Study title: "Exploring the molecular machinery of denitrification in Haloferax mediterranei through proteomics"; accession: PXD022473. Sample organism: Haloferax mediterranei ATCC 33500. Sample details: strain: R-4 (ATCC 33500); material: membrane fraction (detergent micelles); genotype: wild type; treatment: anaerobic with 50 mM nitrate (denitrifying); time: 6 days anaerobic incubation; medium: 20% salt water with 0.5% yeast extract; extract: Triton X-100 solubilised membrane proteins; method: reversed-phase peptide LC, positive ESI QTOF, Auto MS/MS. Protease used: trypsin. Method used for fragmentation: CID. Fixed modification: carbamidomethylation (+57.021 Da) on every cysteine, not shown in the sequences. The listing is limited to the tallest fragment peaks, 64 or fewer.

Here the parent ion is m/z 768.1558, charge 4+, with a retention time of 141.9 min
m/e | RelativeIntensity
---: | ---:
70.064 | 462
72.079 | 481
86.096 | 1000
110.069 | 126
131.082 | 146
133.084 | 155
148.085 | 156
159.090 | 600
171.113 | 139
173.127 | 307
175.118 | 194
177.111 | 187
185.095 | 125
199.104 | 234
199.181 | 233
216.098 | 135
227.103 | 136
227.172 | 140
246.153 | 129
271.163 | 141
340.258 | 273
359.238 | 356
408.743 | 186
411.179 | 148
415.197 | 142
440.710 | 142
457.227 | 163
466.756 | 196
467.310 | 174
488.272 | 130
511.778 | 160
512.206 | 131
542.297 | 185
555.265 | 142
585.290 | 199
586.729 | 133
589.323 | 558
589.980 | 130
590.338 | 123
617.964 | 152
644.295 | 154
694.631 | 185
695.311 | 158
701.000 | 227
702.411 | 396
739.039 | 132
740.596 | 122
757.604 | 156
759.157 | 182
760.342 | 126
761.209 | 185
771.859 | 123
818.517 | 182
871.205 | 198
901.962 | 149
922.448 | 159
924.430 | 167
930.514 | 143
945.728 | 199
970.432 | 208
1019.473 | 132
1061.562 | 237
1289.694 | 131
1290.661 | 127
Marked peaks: 175.12 [y1], 246.15 [y2], 359.24 [y3], 488.27 [y4], 589.32 [y5], 702.41 [y6], 930.51 [y8], 1061.56 [y9], 1289.69 [y11], 901.96 [y16(2+)], 227.17 [b2], 340.26 [b3], 199.18 [a2], 457.23 [internal LVDE], 70.06 [P immonium], 72.08 [V immonium], 86.10 [L/I immonium]
Candidate sequences: {"ILLVDEPTSALDPETSVEVMDLLTEIAR": "strong"}
Mods: none
Elemental formula: C134H225N31O48S
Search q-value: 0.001
Protein: Phosphonate ABC transporter ATP-binding protein (phnC2, I3R6I6)
Species: Haloferax mediterranei
Measured neutral mass: 3068.594 Da